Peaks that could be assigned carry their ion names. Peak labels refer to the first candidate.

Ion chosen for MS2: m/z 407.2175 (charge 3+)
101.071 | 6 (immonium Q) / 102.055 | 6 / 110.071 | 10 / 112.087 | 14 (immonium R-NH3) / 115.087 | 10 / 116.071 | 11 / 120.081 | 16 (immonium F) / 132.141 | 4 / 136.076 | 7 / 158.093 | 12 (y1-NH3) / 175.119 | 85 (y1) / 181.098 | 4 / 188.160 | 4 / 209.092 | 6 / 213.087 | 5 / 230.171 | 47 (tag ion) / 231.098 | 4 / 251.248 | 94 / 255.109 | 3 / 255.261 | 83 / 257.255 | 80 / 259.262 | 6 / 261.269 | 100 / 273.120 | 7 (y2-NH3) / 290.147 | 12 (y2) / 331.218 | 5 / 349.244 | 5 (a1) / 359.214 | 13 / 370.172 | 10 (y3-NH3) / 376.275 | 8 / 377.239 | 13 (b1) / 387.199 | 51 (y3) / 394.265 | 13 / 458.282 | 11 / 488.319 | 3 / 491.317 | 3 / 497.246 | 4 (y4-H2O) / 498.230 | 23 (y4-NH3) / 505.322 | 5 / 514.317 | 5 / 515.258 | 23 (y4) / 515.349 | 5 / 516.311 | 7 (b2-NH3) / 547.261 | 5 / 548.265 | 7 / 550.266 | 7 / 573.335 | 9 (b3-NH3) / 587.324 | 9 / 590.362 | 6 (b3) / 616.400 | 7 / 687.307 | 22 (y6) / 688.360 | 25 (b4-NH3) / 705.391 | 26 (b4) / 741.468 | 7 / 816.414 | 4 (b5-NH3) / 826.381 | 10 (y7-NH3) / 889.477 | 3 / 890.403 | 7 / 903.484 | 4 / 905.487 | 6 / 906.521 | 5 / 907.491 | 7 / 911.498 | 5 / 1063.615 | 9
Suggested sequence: (tmt)-FRGDQPDR (99%)
PTMs: a TMT 6/10/11-plex tag on the N-terminus
Elemental formula: C49[13C]4H83N16[15N]O16
Monoisotopic mass: 1218.6308 Da
Error: -0.1 ppm
Matched intensity: 42%
Cleavages seen: 7 of 7
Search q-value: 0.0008
Measured neutral mass: 1218.631 Da

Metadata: This sample is of Mytilus galloprovincialis origin. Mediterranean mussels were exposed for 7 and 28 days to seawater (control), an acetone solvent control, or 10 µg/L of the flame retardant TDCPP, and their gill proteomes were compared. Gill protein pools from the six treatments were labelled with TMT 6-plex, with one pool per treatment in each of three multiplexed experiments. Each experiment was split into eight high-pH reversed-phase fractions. Conditions of this sample: run type: fraction series; material: gills; mixed conditions: control, solvent control (acetone) and TDCPP 10 µg/L at 7 and 28 days; extract: high pH reversed-phase peptide fraction; fraction: fraction 3. Cleaved with trypsin. The spectra were recorded on LTQ Orbitrap Elite.